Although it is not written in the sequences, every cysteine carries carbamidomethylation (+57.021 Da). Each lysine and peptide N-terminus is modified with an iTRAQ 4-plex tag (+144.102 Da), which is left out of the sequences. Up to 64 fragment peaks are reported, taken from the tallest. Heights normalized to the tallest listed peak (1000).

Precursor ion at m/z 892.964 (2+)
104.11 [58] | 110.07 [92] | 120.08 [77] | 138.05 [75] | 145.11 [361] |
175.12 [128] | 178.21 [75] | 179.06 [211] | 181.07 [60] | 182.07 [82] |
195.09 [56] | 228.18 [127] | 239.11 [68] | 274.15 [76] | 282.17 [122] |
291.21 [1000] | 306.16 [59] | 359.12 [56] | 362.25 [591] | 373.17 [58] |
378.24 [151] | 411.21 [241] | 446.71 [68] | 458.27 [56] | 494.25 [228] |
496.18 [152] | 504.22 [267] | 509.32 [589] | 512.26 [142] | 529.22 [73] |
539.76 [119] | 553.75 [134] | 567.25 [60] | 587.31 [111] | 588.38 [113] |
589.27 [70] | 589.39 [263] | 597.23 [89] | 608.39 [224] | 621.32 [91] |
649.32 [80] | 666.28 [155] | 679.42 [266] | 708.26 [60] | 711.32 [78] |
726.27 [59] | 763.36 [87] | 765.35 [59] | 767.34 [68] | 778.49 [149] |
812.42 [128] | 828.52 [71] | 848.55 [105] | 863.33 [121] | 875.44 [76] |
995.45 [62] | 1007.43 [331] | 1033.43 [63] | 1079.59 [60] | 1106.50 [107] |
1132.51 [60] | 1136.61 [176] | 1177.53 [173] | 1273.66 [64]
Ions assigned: 110.07: immonium H; 120.08: immonium F; 145.11: cleaved tag; 195.09: internal HG; 239.11: internal TH; 282.17: b1; 291.21: y1; 359.12: internal GGED; 362.25: y2; 411.21: b2; 446.71: b7^2+; 494.25: b3-H2O; 504.22: b8^2+; 509.32: y3; 512.26: b3; 553.75: b9^2+; 589.27: b10^2+; 608.39: y4; 621.32: a4; 649.32: b4; 679.42: y5; 763.36: b6; 778.49: y6; 1007.43: b8; 1079.59: y9; 1106.50: b9; 1136.61: y10; 1177.53: b10; 1273.66: y11
Interpretation: HETHGGEDVAVFAK 0.99
Modifications: only the fixed ones
Formula: C73[13C]6H121N21[15N]2O24
Monoisotopic mass: 1783.9097 Da
Explained intensity: 64%
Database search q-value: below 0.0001
Residues whose order the peaks leave open: none

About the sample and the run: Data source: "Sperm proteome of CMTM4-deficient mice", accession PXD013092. Biological source: Mus musculus. Experimental condition: material: sperm; itraq mix: Cmtm4 knockout and wild type. The protease here was trypsin. Source instrument: Q Exactive.